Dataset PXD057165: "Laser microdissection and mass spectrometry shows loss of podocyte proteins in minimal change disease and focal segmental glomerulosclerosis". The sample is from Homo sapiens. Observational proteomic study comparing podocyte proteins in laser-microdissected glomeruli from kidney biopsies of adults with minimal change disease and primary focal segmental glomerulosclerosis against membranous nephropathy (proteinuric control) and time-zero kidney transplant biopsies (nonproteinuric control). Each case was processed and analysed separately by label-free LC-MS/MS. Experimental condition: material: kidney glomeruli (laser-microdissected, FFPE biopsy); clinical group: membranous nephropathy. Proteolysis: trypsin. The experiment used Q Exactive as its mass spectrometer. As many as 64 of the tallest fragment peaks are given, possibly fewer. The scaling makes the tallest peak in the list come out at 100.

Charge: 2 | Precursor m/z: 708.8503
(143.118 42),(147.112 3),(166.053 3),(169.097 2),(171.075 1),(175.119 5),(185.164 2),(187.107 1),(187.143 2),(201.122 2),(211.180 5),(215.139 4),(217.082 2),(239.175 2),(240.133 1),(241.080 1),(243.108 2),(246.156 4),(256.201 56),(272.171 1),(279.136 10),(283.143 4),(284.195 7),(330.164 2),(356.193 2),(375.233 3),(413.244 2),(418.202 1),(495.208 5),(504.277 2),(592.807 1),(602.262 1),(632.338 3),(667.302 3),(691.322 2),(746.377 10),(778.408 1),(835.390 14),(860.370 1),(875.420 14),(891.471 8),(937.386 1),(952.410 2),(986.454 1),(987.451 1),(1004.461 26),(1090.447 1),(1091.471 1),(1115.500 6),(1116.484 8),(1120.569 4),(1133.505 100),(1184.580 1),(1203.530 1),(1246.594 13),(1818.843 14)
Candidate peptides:
1. (cam)-LLEEENQESLR (favoured, 80%)
Measured neutral mass: 1415.686 Da
Ions assigned: 143.118 -> a(1) | 175.119 -> y(1) | 201.122 -> internal SL | 217.082 -> internal ES | 243.108 -> internal NQ | 256.201 -> a(2) | 284.195 -> b(2) | 330.164 -> internal ESL | 375.233 -> y(3) | 504.277 -> y(4) | 632.338 -> y(5) | 746.377 -> y(6) | 875.420 -> y(7) | 986.454 -> y(8)-H2O | 987.451 -> y(8)-H2O iso1 | 1004.461 -> y(8) | 1115.500 -> y(9)-H2O | 1116.484 -> y(9)-NH3 | 1133.505 -> y(9) | 1246.594 -> y(10)